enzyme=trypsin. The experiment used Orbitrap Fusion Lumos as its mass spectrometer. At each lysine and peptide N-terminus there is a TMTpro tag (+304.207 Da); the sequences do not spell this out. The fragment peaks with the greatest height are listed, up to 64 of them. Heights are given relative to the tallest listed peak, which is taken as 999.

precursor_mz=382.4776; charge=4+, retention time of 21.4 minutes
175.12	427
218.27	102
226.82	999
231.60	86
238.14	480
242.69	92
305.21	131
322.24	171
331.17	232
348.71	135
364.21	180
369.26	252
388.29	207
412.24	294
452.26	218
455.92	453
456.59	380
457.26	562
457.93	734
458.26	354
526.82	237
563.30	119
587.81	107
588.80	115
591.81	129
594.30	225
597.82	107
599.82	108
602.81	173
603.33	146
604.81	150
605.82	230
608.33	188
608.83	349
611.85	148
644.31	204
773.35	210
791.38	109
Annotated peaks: 175.12: y1, 238.14: y4 2+, 331.17: y6 2+, 369.26: b1 2+, 526.82: b4 2+, 457.26: y4-H2O, 644.31: y6-NH3, 773.35: y7-NH3, 305.21: intact tag
Peptide: KEGESGRR (confident)
Formula: C51[13C]14H113N17[15N]4O20 | Calculated mass: 1525.8822 Da | Error: -0.6 ppm | Intensity explained: 29% | Observed mass: 1525.881 Da | Stretches of unproven order: G3-E4, S5-R7